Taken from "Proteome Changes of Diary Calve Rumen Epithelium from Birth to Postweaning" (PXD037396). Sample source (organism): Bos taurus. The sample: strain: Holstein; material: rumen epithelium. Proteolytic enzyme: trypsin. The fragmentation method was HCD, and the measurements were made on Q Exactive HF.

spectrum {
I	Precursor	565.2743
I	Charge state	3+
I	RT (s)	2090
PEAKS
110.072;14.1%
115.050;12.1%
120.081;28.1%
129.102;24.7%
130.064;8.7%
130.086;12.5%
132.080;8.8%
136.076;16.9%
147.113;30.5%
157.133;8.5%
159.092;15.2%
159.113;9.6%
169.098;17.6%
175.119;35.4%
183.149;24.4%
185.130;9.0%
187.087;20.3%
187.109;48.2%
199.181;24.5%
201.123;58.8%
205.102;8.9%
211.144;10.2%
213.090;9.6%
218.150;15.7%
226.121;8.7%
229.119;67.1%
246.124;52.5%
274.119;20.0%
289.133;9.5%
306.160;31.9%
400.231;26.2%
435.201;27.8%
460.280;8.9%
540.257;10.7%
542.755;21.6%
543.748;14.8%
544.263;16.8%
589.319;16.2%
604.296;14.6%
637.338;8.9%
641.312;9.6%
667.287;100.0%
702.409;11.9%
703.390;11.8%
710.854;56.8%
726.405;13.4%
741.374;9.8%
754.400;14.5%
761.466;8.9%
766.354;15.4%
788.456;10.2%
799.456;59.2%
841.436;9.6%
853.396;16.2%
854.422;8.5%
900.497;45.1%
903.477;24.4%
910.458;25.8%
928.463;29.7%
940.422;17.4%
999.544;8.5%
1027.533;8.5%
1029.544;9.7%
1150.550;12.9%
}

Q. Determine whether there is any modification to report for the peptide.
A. No modification to report.

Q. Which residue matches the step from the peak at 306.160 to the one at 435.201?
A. The peaks are 129.041 apart, matching glutamate (E) with residue mass 129.043.

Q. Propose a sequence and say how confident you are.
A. {"SWNRPISSVTMEMR": "99%"}

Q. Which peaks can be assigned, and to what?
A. 667.287 y5; 710.854 y12^2+; 246.124 a2; 175.119 y1; 306.160 y2; 928.463 b8; 435.201 y3; 910.458 b8-H2O; 274.119 b2; 940.422 y8; 544.263 b4; 853.396 y7; 766.354 y6; 159.092 imm W; 754.400 b6; 726.405 a6; 1150.550 y10; 641.312 b5; 841.436 b7; 289.133 y2-NH3; 1027.533 b9
Probable second peptide in the scan: VETPLEEAIK (2+, m/z 564.81): 147.113 y1; 229.119 b2; 460.280 y4; 589.319 y5; 799.456 y7; 1029.544 y9